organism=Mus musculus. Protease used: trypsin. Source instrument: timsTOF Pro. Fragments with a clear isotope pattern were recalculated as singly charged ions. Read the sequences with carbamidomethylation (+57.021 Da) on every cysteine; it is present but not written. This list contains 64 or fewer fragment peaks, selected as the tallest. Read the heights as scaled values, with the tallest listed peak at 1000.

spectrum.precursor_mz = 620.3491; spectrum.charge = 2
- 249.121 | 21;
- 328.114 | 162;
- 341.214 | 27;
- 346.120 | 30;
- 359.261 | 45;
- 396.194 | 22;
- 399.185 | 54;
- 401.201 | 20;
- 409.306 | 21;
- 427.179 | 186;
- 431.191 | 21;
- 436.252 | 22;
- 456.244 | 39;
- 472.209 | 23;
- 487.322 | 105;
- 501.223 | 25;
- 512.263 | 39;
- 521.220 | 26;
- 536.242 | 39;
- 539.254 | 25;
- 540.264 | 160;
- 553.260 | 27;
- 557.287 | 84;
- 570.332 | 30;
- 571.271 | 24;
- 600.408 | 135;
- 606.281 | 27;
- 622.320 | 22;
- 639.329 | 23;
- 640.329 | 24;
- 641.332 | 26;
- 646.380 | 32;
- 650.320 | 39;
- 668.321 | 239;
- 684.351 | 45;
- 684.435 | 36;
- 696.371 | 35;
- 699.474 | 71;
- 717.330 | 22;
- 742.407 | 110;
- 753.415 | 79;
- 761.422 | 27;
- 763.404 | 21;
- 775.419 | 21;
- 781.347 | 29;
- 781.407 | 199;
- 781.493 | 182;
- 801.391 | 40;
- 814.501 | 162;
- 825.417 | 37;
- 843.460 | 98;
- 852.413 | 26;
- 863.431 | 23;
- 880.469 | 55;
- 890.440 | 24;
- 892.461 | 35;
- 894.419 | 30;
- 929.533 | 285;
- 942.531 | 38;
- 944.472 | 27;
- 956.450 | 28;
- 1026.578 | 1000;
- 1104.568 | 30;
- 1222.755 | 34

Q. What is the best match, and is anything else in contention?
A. NVPDDVLQLVK (confidence 99%)

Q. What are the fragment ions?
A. [(359.261, "y3"), (487.322, "y4"), (600.408, "y5"), (699.474, "y6"), (814.501, "y7"), (929.533, "y8"), (1026.578, "y9"), (863.431, "b8-H2O"), (328.114, "PDD internal"), (427.179, "VPDD internal"), (456.244, "DVLQ internal"), (540.264, "PDDVL internal"), (668.321, "PDDVLQ internal")]